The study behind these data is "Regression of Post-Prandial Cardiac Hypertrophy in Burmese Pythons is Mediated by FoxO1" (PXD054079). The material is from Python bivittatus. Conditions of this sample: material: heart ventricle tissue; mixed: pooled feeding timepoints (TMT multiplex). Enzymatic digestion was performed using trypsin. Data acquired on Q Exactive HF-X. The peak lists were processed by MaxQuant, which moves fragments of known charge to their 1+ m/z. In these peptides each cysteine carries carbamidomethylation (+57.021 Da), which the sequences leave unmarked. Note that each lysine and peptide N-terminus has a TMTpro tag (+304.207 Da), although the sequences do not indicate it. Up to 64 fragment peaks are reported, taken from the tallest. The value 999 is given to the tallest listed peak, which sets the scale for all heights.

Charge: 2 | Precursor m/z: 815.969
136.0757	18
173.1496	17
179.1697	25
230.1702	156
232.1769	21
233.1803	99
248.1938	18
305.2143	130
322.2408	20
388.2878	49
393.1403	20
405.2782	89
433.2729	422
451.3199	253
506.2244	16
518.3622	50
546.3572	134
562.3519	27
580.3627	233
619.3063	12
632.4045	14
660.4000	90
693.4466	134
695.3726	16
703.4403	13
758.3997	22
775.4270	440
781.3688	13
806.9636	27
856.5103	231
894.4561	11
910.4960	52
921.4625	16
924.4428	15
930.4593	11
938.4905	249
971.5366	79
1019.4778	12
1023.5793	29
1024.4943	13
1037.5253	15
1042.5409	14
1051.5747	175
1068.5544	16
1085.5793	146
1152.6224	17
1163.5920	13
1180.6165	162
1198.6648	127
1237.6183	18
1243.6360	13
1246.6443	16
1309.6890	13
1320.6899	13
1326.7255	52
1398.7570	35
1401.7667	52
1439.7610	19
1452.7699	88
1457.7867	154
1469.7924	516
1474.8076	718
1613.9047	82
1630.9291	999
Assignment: QINDYIEK
Assignment confidence: almost certain, 99%
Modifications: only the fixed ones
Share of listed intensity explained: 65%
Protein match: Alpha-1-antitrypsin-like (LOC103056397, A0A9F5IN98)
Position in protein: 170-177
Organism: Python bivittatus
Stretches of unproven order: none
Peak identities:
136.0757  immonium Y
305.2143  tag ion
393.1403  int. NDY
405.2782  a1
433.2729  b1
451.3199  y1
506.2244  int. INDY
518.3622  a2
546.3572  b2
562.3519  y2-H2O
580.3627  y2
632.4045  a3
660.4000  b3
693.4466  y3
758.3997  b4-NH3
775.4270  b4
806.9636  precursor-H2O²⁺
856.5103  y4
910.4960  a5
921.4625  b5-NH3
938.4905  b5
971.5366  y5
1023.5793  a6
1051.5747  b6
1068.5544  y6-NH3
1085.5793  y6
1152.6224  a7
1163.5920  b7-NH3
1180.6165  b7
1198.6648  y7
1630.9291  precursor